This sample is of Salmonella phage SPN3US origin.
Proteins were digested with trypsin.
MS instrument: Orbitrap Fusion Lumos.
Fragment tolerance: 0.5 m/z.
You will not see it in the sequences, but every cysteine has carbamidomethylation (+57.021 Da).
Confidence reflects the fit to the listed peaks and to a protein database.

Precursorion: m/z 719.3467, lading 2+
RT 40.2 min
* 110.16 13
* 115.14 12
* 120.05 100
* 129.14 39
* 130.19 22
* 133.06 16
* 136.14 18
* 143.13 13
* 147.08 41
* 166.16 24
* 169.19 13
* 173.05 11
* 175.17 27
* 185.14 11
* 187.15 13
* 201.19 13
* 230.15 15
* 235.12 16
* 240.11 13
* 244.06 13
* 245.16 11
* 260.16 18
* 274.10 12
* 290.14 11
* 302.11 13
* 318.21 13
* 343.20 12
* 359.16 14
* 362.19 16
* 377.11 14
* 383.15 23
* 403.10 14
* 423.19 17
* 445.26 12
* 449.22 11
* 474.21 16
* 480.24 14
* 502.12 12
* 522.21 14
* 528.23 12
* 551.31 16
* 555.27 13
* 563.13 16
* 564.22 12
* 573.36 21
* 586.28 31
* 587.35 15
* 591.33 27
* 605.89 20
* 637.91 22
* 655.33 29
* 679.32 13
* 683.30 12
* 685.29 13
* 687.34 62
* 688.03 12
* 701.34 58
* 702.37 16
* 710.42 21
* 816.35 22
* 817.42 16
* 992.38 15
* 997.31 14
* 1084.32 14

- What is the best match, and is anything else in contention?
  {"VM(ox)DM(ox)LHQAGYLK": "99%"}

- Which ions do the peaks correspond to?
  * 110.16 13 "immonium H"
* 115.14 12 "unknown"
* 120.05 100 "unknown"
* 129.14 39 "y(1)-H2O"
* 130.19 22 "unknown"
* 133.06 16 "unknown"
* 136.14 18 "immonium Y"
* 143.13 13 "unknown"
* 147.08 41 "y(1)"
* 166.16 24 "unknown"
* 169.19 13 "unknown"
* 173.05 11 "unknown"
* 175.17 27 "unknown"
* 185.14 11 "unknown"
* 187.15 13 "unknown"
* 201.19 13 "unknown"
* 230.15 15 "unknown"
* 235.12 16 "unknown"
* 240.11 13 "unknown"
* 244.06 13 "unknown"
* 245.16 11 "unknown"
* 260.16 18 "y(2)"
* 274.10 12 "unknown"
* 290.14 11 "unknown"
* 302.11 13 "unknown"
* 318.21 13 "unknown"
* 343.20 12 "unknown"
* 359.16 14 "unknown"
* 362.19 16 "b(3)"
* 377.11 14 "unknown"
* 383.15 23 "unknown"
* 403.10 14 "unknown"
* 423.19 17 "y(3)"
* 445.26 12 "unknown"
* 449.22 11 "unknown"
* 474.21 16 "unknown"
* 480.24 14 "y(4)"
* 502.12 12 "unknown"
* 522.21 14 "unknown"
* 528.23 12 "unknown"
* 551.31 16 "y(5)"
* 555.27 13 "unknown"
* 563.13 16 "unknown"
* 564.22 12 "unknown"
* 573.36 21 "unknown"
* 586.28 31 "unknown"
* 587.35 15 "unknown"
* 591.33 27 "unknown"
* 605.89 20 "unknown"
* 637.91 22 "unknown"
* 655.33 29 "unknown"
* 679.32 13 "y(6)"
* 683.30 12 "unknown"
* 685.29 13 "unknown"
* 687.34 62 "unknown"
* 688.03 12 "unknown"
* 701.34 58 "unknown"
* 702.37 16 "unknown"
* 710.42 21 "precursor-H2O^2"
* 816.35 22 "y(7)"
* 817.42 16 "unknown"
* 992.38 15 "unknown"
* 997.31 14 "b(9)-H2O"
* 1084.32 14 "unknown"

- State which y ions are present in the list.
  y1, y2, y3, y4, y5, y6 and y7.